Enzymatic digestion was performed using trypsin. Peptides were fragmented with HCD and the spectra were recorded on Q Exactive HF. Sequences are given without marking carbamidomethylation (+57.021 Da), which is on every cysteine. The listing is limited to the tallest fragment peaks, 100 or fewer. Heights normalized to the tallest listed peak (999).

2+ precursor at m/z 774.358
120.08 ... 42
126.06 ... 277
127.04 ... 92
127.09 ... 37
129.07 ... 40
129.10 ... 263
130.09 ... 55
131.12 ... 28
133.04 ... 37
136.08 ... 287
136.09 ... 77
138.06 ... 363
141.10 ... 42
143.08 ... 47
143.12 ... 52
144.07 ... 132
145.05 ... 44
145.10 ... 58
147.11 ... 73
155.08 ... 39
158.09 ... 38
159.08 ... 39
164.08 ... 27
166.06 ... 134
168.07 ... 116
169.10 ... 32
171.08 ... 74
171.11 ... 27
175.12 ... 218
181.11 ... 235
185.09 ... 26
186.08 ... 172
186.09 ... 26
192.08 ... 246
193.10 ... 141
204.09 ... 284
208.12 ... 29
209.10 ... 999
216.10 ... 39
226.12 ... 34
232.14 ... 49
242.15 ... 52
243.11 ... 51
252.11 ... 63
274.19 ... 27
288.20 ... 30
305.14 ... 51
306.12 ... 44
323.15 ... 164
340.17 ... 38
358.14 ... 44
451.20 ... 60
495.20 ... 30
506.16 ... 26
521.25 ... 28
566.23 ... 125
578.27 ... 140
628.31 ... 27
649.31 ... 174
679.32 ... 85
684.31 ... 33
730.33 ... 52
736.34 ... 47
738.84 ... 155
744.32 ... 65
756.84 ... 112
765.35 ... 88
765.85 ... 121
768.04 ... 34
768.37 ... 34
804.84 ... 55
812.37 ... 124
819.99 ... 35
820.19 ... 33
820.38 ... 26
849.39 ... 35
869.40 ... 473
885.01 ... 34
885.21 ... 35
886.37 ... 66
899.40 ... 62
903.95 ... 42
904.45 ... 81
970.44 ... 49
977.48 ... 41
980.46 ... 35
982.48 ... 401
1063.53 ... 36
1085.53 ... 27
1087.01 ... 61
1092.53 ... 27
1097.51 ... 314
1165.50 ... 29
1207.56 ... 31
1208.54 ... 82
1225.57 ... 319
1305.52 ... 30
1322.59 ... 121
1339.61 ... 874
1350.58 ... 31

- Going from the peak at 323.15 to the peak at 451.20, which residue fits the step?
  The peaks are 128.05 apart, matching glutamine (Q) with residue mass 128.06.

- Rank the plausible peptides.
  AHNQDLGYAGSCVR (confidence 99%)

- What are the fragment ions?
  129.07 int. AG, 133.04 Imm-C(cam), 136.08 Imm-Y, 143.12 int. LG-CO, 158.09 y1-NH3, 171.11 int. LG, 175.12 y1, 181.11 a2, 209.10 b2, 216.10 int. AGS, 243.11 int. NQ, 252.11 int. HN, 274.19 y2, 305.14 b3-H2O, 306.12 b3-NH3, 323.15 b3, 358.14 int. NQD, 451.20 b4, 495.20 int. HNQD, 521.25 y4, 566.23 b5, 578.27 y5, 649.31 y6, 679.32 b6, 730.33 y13-NH3++, 736.34 b7, 738.84 y13++, 765.35 precursor-H2O++, 765.85 precursor-NH3++, 812.37 y7, 869.40 y8, 899.40 b8, 970.44 b9, 982.48 y9, 1097.51 y10, 1207.56 y11-H2O, 1208.54 y11-NH3, 1225.57 y11, 1322.59 y12-NH3, 1339.61 y12

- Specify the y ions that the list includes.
  y1, y2, y4, y5, y6, y7, y8, y9, y10, y11, y12 and y13.

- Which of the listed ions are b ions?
  b2, b3, b4, b5, b6, b7, b8 and b9.

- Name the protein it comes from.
  Collagen IV NC1 domain-containing protein (692625, A0A8R2M9X2), residues 1626 to 1639 (other genes whose proteins hold it: 2).

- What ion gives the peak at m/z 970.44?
  At m/z 970.44 the ion is b9, which denotes the first 9 residues (AHNQDLGYA), charge 1+.